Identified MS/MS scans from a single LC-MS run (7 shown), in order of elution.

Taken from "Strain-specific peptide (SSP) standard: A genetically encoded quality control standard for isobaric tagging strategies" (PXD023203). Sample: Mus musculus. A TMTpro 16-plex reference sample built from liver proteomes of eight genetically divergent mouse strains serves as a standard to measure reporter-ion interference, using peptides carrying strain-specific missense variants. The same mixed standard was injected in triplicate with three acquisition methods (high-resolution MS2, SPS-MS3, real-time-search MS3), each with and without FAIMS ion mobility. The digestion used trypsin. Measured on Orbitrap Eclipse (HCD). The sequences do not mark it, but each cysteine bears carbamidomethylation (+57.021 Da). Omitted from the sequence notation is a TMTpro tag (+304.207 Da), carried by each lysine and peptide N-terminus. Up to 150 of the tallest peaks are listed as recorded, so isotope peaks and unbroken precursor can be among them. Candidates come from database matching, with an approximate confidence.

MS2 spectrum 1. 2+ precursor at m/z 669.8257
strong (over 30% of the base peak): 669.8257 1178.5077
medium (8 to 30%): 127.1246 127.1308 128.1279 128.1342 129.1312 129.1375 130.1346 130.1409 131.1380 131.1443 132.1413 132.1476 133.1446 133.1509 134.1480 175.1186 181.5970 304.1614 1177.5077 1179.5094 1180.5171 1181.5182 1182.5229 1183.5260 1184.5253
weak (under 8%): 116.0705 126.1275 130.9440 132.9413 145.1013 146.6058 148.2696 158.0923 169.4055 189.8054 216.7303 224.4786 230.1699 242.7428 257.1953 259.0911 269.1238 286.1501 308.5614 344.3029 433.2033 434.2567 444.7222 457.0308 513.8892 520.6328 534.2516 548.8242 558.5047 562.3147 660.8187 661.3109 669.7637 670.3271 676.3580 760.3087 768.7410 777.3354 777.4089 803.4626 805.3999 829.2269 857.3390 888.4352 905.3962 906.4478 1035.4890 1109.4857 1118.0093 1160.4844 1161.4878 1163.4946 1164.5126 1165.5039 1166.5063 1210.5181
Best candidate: EQNETEER (99%)
Labelled peaks: 126.1275 tag reporter | 127.1246 tag reporter | 127.1308 tag reporter | 128.1279 tag reporter | 128.1342 tag reporter | 129.1312 tag reporter | 129.1375 tag reporter | 130.1346 tag reporter | 130.1409 tag reporter | 131.1380 tag reporter | 131.1443 tag reporter | 132.1413 tag reporter | 132.1476 tag reporter | 133.1446 tag reporter | 133.1509 tag reporter | 134.1480 tag reporter | 158.0923 y1-NH3 | 175.1186 y1 | 286.1501 y2-H2O | 304.1614 y2 | 433.2033 y3 | 434.2567 b1 | 534.2516 y4 | 562.3147 b2 | 660.8187 precursor-H2O^2 | 661.3109 precursor-NH3^2 | 669.8257 precursor^2 | 670.3271 precursor^2 iso1 | 676.3580 b3 | 760.3087 y6-NH3 | 777.3354 y6 | 777.4089 a4 | 805.3999 b4 | 888.4352 b5-H2O | 905.3962 y7 | 906.4478 b5 | 1035.4890 b6

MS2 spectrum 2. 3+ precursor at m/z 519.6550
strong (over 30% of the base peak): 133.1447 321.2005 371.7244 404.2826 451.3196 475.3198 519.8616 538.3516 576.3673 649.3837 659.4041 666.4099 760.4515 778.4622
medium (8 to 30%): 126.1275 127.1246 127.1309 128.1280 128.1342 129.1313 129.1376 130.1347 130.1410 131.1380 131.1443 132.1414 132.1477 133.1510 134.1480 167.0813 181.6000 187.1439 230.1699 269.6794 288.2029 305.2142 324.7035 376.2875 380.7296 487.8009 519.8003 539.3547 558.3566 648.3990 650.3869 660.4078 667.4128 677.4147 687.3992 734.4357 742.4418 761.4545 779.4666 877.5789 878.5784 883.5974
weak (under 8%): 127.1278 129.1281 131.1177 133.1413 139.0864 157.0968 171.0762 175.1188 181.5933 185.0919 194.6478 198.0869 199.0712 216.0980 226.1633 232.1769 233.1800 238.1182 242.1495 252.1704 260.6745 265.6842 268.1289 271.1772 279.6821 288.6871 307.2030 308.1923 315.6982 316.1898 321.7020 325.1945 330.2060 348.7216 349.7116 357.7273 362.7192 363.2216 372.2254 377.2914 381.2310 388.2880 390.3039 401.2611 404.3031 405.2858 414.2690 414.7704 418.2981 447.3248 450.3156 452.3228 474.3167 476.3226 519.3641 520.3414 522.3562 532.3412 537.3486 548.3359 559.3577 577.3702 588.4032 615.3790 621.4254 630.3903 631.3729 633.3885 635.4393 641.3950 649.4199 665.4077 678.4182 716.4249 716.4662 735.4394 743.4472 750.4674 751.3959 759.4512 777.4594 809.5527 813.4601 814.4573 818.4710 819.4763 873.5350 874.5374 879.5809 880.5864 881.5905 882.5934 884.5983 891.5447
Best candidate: VATTTIQSK (99%)
Labelled peaks: 126.1275 tag reporter | 127.1246 tag reporter | 127.1278 tag reporter | 127.1309 tag reporter | 128.1280 tag reporter | 128.1342 tag reporter | 129.1281 tag reporter | 129.1313 tag reporter | 129.1376 tag reporter | 130.1347 tag reporter | 130.1410 tag reporter | 131.1380 tag reporter | 131.1443 tag reporter | 132.1414 tag reporter | 132.1477 tag reporter | 133.1413 tag reporter | 133.1447 tag reporter | 133.1510 tag reporter | 134.1480 tag reporter | 198.0869 QS-H2O internal | 216.0980 QS internal | 226.1633 y1^2 | 242.1495 IQ internal | 260.6745 y2-H2O^2 | 269.6794 y2^2 | 305.2142 cleaved tag | 316.1898 TTI internal | 324.7035 y3-H2O^2 | 325.1945 y3-NH3^2 | 376.2875 a1 | 377.2914 a1 iso1 | 404.2826 b1 | 405.2858 b1 iso1 | 447.3248 a2 | 451.3196 y1 | 452.3228 y1 iso1 | 475.3198 b2 | 476.3226 b2 iso1 | 520.3414 y2-H2O | 538.3516 y2 | 539.3547 y2 iso1 | 558.3566 b3-H2O | 559.3577 b3-H2O iso1 | 576.3673 b3 | 577.3702 b3 iso1 | 648.3990 y3-H2O | 649.3837 y3-NH3 | 649.4199 a4 | 650.3869 y3-NH3 iso1 | 659.4041 b4-H2O | 660.4078 b4-H2O iso1 | 666.4099 y3 | 667.4128 y3 iso1 | 677.4147 b4 | 678.4182 b4 iso1 | 750.4674 a5 | 760.4515 b5-H2O | 761.4545 b5-H2O iso1 | 778.4622 b5 | 779.4666 b5 iso1 | 873.5350 b6-H2O | 874.5374 b6-H2O iso1 | 891.5447 b6

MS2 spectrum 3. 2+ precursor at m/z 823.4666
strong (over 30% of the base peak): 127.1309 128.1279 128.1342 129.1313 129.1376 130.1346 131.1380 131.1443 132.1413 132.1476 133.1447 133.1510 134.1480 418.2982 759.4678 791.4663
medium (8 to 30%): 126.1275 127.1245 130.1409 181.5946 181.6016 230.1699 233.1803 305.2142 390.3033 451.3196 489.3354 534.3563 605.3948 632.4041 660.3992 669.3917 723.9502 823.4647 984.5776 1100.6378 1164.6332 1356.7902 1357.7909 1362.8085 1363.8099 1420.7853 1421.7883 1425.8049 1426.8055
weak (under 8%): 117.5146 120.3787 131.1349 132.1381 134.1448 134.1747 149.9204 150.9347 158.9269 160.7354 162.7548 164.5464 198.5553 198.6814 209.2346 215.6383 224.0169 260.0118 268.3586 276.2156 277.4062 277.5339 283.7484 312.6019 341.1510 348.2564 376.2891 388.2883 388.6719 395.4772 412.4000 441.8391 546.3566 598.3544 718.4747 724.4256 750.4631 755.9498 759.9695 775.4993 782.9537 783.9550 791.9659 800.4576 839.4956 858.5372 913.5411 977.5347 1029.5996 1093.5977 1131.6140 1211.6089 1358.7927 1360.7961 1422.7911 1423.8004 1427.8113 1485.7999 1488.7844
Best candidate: IAGNM[+15.9949]GLAM[+15.9949]K (99%)
Labelled peaks: 126.1275 tag reporter | 127.1245 tag reporter | 127.1309 tag reporter | 128.1279 tag reporter | 128.1342 tag reporter | 129.1313 tag reporter | 129.1376 tag reporter | 130.1346 tag reporter | 130.1409 tag reporter | 131.1349 tag reporter | 131.1380 tag reporter | 131.1443 tag reporter | 132.1381 tag reporter | 132.1413 tag reporter | 132.1476 tag reporter | 133.1447 tag reporter | 133.1510 tag reporter | 134.1448 tag reporter | 134.1480 tag reporter | 305.2142 cleaved tag | 390.3033 a1 | 418.2982 b1 | 451.3196 y1 | 489.3354 b2 | 534.3563 y2-CH4SO | 546.3566 b3 | 598.3544 y2 | 605.3948 y3-CH4SO | 632.4041 a4 | 660.3992 b4 | 669.3917 y3 | 718.4747 y4-CH4SO | 775.4993 y5-CH4SO | 791.4663 precursor-CH4SO^2 | 791.9659 precursor-CH4SO^2 iso1 | 800.4576 b6-CH4SO | 823.4647 precursor^2 | 839.4956 y5 | 913.5411 b7-CH4SO | 977.5347 b7 | 984.5776 b8-CH4SO | 1093.5977 y8-CH4SO | 1131.6140 b9-CH4SO | 1164.6332 y9-CH4SO | 1211.6089 y9-NH3

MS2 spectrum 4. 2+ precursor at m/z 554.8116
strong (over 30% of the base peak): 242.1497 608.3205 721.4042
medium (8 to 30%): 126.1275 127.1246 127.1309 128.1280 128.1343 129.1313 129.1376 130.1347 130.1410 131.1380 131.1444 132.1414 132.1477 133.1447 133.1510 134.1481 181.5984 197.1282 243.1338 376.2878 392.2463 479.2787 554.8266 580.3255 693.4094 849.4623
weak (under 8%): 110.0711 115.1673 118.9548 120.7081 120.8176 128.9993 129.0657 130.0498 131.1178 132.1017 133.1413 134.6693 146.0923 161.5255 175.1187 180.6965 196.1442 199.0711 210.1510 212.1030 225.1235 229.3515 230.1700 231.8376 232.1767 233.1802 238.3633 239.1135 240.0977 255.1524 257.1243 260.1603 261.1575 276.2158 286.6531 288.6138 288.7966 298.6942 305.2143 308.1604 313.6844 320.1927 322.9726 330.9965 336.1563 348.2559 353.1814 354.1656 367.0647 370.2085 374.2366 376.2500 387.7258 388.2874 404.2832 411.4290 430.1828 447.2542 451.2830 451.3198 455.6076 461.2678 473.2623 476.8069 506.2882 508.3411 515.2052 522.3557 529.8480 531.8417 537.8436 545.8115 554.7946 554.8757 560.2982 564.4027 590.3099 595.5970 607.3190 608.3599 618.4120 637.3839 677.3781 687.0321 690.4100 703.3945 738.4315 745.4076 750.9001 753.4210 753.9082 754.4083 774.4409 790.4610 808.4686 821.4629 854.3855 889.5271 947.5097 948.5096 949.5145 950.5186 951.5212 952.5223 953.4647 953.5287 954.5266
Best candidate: SSELQQL (98%)
Labelled peaks: 126.1275 tag reporter | 127.1246 tag reporter | 127.1309 tag reporter | 128.1280 tag reporter | 128.1343 tag reporter | 129.1313 tag reporter | 129.1376 tag reporter | 130.1347 tag reporter | 130.1410 tag reporter | 131.1380 tag reporter | 131.1444 tag reporter | 132.1414 tag reporter | 132.1477 tag reporter | 133.1413 tag reporter | 133.1447 tag reporter | 133.1510 tag reporter | 134.1481 tag reporter | 242.1497 y2-H2O | 243.1338 y2-NH3 | 257.1243 QQ internal | 260.1603 y2 | 305.2143 cleaved tag | 370.2085 y3-H2O | 392.2463 b1 | 451.2830 a2 | 461.2678 b2-H2O | 479.2787 b2 | 545.8115 precursor-H2O^2 | 580.3255 a3 | 590.3099 b3-H2O | 608.3205 b3 | 693.4094 a4 | 703.3945 b4-H2O | 721.4042 b4 | 821.4629 a5 | 849.4623 b5

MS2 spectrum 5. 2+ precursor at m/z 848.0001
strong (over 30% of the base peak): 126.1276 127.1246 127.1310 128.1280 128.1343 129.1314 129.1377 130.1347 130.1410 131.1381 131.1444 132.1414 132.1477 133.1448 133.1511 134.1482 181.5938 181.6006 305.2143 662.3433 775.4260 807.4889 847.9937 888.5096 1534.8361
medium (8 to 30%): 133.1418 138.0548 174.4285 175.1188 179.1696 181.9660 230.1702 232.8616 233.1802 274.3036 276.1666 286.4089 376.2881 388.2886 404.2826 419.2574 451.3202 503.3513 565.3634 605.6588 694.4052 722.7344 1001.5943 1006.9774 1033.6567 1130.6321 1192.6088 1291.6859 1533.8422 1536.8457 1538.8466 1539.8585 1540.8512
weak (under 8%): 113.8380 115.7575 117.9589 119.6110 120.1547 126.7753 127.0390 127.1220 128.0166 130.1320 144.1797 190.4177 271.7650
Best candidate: NQDLILENK (99%)
Labelled peaks: 126.1276 tag reporter | 127.1220 tag reporter | 127.1246 tag reporter | 127.1310 tag reporter | 128.1280 tag reporter | 128.1343 tag reporter | 129.1314 tag reporter | 129.1377 tag reporter | 130.1320 tag reporter | 130.1347 tag reporter | 130.1410 tag reporter | 131.1381 tag reporter | 131.1444 tag reporter | 132.1414 tag reporter | 132.1477 tag reporter | 133.1418 tag reporter | 133.1448 tag reporter | 133.1511 tag reporter | 134.1482 tag reporter | 305.2143 cleaved tag | 419.2574 b1 | 451.3202 y1 | 565.3634 y2 | 662.3433 b3 | 694.4052 y3 | 775.4260 b4 | 807.4889 y4 | 847.9937 precursor^2 | 888.5096 b5 | 1001.5943 b6 | 1033.6567 y6 | 1130.6321 b7

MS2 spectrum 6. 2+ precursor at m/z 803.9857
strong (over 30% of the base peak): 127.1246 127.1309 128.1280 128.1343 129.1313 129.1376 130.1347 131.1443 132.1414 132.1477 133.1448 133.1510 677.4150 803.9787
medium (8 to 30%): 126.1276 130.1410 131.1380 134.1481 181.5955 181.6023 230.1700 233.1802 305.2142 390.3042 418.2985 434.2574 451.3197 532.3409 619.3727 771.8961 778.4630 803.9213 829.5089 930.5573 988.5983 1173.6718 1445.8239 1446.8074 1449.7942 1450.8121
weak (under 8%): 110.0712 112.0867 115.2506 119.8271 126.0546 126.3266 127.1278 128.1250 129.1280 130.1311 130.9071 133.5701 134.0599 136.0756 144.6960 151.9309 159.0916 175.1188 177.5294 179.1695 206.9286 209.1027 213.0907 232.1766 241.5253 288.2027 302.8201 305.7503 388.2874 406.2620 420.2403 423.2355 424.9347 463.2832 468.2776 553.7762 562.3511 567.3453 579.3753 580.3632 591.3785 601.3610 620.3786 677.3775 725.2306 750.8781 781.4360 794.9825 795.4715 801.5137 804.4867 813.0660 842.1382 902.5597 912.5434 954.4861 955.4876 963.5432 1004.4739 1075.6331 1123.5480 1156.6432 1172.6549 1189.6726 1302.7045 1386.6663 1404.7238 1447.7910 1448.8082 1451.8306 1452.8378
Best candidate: LNSPLTPEK (99%)
Labelled peaks: 126.1276 tag reporter | 127.1246 tag reporter | 127.1278 tag reporter | 127.1309 tag reporter | 128.1250 tag reporter | 128.1280 tag reporter | 128.1343 tag reporter | 129.1280 tag reporter | 129.1313 tag reporter | 129.1376 tag reporter | 130.1311 tag reporter | 130.1347 tag reporter | 130.1410 tag reporter | 131.1380 tag reporter | 131.1443 tag reporter | 132.1414 tag reporter | 132.1477 tag reporter | 133.1448 tag reporter | 133.1510 tag reporter | 134.1481 tag reporter | 305.2142 cleaved tag | 390.3042 a1 | 418.2985 b1 | 451.3197 y1 | 532.3409 b2 | 562.3511 y2-H2O | 580.3632 y2 | 591.3785 a3 | 601.3610 b3-H2O | 619.3727 b3 | 620.3786 b3 iso1 | 677.4150 y3 | 778.4630 y4 | 794.9825 precursor-H2O^2 | 795.4715 precursor-NH3^2 | 801.5137 a5 | 803.9787 precursor^2 | 804.4867 precursor^2 iso1 | 829.5089 b5 | 902.5597 a6 | 912.5434 b6-H2O | 930.5573 b6 | 988.5983 y6 | 1075.6331 y7 | 1156.6432 b8 | 1172.6549 y8-NH3 | 1189.6726 y8

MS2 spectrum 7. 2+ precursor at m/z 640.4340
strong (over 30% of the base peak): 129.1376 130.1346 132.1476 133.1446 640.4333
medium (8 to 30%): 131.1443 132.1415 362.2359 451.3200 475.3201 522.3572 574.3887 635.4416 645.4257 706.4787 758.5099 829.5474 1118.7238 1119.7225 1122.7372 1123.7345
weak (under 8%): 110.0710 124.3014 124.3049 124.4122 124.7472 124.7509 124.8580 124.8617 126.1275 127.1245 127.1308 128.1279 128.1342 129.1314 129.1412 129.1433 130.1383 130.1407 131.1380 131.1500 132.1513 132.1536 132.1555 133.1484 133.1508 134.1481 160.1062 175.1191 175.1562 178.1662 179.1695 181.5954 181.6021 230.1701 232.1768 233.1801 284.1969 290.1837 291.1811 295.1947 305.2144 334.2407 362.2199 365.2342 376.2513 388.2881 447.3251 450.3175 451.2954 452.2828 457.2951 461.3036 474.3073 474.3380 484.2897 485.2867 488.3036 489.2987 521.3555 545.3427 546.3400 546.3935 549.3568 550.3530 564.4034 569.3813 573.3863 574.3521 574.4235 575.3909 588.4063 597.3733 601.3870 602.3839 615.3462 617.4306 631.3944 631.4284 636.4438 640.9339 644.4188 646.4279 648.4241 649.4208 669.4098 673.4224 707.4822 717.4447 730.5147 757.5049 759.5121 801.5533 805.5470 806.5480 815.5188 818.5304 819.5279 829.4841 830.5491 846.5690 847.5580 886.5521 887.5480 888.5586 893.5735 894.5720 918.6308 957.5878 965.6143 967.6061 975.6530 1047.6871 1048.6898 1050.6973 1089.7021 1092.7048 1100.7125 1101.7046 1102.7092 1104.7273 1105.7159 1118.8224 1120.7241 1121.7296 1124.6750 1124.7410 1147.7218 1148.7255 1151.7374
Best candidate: GIVALAK (95%)
Labelled peaks: 126.1275 tag reporter | 127.1245 tag reporter | 127.1308 tag reporter | 128.1279 tag reporter | 128.1342 tag reporter | 129.1314 tag reporter | 129.1376 tag reporter | 129.1412 tag reporter | 129.1433 tag reporter | 130.1346 tag reporter | 130.1383 tag reporter | 130.1407 tag reporter | 131.1380 tag reporter | 131.1443 tag reporter | 131.1500 tag reporter | 132.1415 tag reporter | 132.1476 tag reporter | 132.1513 tag reporter | 132.1536 tag reporter | 133.1446 tag reporter | 133.1484 tag reporter | 133.1508 tag reporter | 134.1481 tag reporter | 284.1969 IVA internal | 305.2144 cleaved tag | 334.2407 a1 | 362.2359 b1 | 447.3251 a2 | 451.3200 y1 | 475.3201 b2 | 522.3572 y2 | 546.3935 a3 | 574.3887 b3 | 575.3909 b3 iso1 | 617.4306 y3-H2O | 631.4284 precursor-H2O^2 | 635.4416 y3 | 636.4438 y3 iso1 | 640.4333 precursor^2 | 640.9339 precursor^2 iso1 | 645.4257 b4 | 646.4279 b4 iso1 | 706.4787 y4 | 707.4822 y4 iso1 | 730.5147 a5 | 758.5099 b5 | 759.5121 b5 iso1 | 801.5533 a6 | 805.5470 y5 | 806.5480 y5 iso1 | 829.5474 b6 | 830.5491 b6 iso1 | 918.6308 y6